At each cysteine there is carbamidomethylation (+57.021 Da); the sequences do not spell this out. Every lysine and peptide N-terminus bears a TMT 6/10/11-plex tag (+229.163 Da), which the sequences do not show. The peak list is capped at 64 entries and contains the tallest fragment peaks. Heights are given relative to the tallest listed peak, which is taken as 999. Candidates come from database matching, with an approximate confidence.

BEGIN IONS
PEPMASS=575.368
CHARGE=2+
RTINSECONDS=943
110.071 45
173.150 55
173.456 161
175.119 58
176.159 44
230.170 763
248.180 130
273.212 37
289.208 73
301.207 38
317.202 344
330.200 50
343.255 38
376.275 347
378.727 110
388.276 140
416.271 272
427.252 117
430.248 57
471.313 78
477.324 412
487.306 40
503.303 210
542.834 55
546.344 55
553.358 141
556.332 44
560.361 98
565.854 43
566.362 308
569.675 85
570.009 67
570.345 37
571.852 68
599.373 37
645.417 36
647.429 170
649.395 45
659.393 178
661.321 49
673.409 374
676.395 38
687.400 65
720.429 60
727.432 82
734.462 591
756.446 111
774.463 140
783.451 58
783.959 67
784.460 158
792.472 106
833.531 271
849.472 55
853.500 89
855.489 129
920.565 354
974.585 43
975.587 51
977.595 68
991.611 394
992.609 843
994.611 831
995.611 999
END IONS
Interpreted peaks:
| m/z | ion |
|---|---|
| 230.170 | tag ion |
| 734.462 | y_5 |
| 477.324 | y_2 |
| 673.409 | b_5 |
| 376.275 | y_1 |
| 317.202 | b_1 |
| 566.362 | precursor-H2O++ |
| 416.271 | b_2 |
| 833.531 | y_6 |
| 503.303 | b_3 |
| 647.429 | y_4 |
| 388.276 | a_2 |
| 774.463 | b_6 |
| 756.446 | b_6-H2O |
| 289.208 | a_1 |
| 556.332 | b_4-H2O |
| 645.417 | a_5 |
Proposed peptide: SVSAVTK - very likely
Formula: C45[13C]8H94N10[15N]2O15
Monoisotopic mass: 1148.7171 Da
Observed mass: 1148.721 Da

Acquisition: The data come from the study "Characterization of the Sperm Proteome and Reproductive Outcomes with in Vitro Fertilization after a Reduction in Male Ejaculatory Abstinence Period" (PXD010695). Derived from Homo sapiens. The study asks why semen from a short ejaculatory abstinence gives better sperm quality and IVF outcomes. Normal men gave a semen sample after 3–7 days of abstinence and a second one after 1–3 hours, and sperm proteomes and protein lysine modifications were compared between the two abstinence periods. Sample details: material: sperm from semen; clinical group: normal. Digested with trypsin. Instrument used: Orbitrap Fusion. Fragmentation used: HCD.